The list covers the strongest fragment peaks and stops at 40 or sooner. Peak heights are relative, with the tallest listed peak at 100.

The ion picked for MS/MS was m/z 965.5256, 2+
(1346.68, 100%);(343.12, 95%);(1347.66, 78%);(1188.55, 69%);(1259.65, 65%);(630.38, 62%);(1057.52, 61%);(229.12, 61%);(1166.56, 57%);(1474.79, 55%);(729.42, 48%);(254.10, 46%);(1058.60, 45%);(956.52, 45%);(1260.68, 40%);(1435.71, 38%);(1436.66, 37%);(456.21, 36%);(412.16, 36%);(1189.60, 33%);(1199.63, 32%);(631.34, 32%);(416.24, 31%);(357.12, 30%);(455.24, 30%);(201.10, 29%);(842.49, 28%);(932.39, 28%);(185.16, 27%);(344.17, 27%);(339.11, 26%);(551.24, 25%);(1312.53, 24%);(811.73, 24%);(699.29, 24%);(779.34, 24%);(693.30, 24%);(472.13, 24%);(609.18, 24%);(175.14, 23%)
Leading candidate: VENLQSAMTNLVLTQIR
Confidence: 99%
Next best: n/a
Modifications: none
Formula: C82H144N24O27S
Error: +0.7 ppm
Backbone bonds with an ion: 12 of 16
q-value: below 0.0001
Protein match: SPFH domain, Band 7 family protein (Tery_1952, Q113W9)
Residues: 103-119
Precursor neutral mass: 1929.037 Da
Order not fixed by the main ion series: V1-E2, T9-N10, L13-T14, Q15-I16
Marked peaks:
- 175.14: y1
- 201.10: a2
- 229.12: b2
- 343.12: b3
- 416.24: y3
- 456.21: b4
- 630.38: y5
- 631.34: y5 isotope
- 729.42: y6
- 842.49: y7
- 1057.52: y9
- 1058.60: y9 isotope
- 1188.55: y10
- 1189.60: y10 isotope
- 1259.65: y11
- 1260.68: y11 isotope
- 1346.68: y12
- 1347.66: y12 isotope
- 1474.79: y13

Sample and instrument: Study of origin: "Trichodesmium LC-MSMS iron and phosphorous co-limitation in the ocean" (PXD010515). Sample: Trichodesmium erythraeum IMS101. Sample conditions: strain: IMS101. Proteins were subjected to digestion with trypsin. The mass spectrometer was Orbitrap Fusion. The fragment scans are low resolution (about ±0.5 m/z).